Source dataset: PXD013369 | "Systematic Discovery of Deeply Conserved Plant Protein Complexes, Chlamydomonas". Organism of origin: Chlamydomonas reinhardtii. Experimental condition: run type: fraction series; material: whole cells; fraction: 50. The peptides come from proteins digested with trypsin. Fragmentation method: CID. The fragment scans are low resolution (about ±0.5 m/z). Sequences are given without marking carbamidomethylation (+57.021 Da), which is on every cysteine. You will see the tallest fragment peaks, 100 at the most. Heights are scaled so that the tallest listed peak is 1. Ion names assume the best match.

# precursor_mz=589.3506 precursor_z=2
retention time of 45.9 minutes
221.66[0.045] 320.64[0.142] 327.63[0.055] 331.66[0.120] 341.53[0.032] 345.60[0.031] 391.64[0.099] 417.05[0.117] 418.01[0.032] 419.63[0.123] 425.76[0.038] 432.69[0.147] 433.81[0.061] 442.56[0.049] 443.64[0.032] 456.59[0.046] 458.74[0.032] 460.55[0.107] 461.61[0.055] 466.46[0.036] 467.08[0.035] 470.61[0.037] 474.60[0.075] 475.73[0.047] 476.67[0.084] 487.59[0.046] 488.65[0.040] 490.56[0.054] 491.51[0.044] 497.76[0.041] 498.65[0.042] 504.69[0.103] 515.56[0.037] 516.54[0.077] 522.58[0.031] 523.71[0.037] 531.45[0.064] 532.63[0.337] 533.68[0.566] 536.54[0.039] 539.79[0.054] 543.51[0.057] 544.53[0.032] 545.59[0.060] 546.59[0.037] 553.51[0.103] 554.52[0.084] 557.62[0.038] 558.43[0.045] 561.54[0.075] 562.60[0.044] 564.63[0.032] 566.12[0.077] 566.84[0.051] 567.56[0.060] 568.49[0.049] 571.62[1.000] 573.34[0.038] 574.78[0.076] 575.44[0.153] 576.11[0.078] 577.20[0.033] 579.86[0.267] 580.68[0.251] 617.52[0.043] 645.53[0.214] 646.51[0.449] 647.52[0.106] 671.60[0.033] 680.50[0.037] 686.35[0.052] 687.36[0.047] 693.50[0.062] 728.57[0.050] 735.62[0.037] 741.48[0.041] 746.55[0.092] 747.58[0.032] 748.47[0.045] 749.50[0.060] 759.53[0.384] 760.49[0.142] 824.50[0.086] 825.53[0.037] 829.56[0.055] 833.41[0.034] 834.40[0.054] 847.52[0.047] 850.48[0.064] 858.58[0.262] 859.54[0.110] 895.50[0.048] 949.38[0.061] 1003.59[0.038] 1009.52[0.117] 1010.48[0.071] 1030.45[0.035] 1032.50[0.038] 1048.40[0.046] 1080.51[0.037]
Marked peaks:
331.66 y3 +GVR
432.69 y4 +T
533.68 y5 +T
646.51 y6 +L
759.53 y7 +L
320.64 b3 +YGV
419.63 b4 +V
532.63 b5 +L
645.53 b6 +L
746.55 b7 +T
391.64 a4
504.69 a5
647.52 y6+i
747.58 b7+i
760.49 y7+i
Candidate sequences:
#1 YGVVLLTTGVR | confident
Mods: none
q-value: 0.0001
Organism: Chlamydomonas reinhardtii
Measured neutral mass: 1176.687 Da
Residues whose order the peaks leave open: Y1-V3, G9-R11